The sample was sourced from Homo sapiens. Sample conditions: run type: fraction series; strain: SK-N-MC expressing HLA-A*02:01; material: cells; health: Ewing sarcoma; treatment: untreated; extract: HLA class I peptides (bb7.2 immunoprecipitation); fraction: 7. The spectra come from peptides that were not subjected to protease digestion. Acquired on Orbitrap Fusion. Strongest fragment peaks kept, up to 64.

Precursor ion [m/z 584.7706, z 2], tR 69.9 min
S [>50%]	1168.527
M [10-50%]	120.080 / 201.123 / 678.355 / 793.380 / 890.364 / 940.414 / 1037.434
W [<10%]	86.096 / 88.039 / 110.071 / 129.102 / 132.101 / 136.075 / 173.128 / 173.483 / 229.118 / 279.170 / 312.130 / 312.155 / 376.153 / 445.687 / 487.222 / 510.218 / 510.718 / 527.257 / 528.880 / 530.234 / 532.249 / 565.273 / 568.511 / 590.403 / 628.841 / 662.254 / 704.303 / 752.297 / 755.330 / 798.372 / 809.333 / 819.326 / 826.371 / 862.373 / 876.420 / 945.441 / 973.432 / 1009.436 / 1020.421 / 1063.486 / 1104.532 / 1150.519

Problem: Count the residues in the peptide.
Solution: Peptide length = 10 residues.

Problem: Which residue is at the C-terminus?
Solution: Leucine or isoleucine (L/I)

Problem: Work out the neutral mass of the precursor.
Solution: With 1.00728 as the proton mass, (m/z − 1.00728) × 2 = 1167.527 Da.

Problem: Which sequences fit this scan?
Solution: DLM[+15.9949]DGRDAFL
Confidence in the match: 99%
Could also be: -

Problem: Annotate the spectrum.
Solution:
86.096 immonium L/I
88.039 a1
120.080 immonium F
132.101 y1
201.123 a2
229.118 b2
279.170 y2
312.155 b3-CH4SO
376.153 b3
445.687 b8^2
510.218 b9-H2O^2
527.257 y9^2
678.355 y6
704.303 b6
755.330 b7-CH4SO
793.380 y7
819.326 b7
826.371 b8-CH4SO
862.373 a8
876.420 y8-CH4SO
890.364 b8
940.414 y8
973.432 b9-CH4SO
1009.436 a9
1037.434 b9
1168.527 parent

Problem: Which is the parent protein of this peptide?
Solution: Histone acetyltransferase p300 (EP300, Q09472), residues 1622 to 1631; the same sequence is also encoded elsewhere (other genes: 1).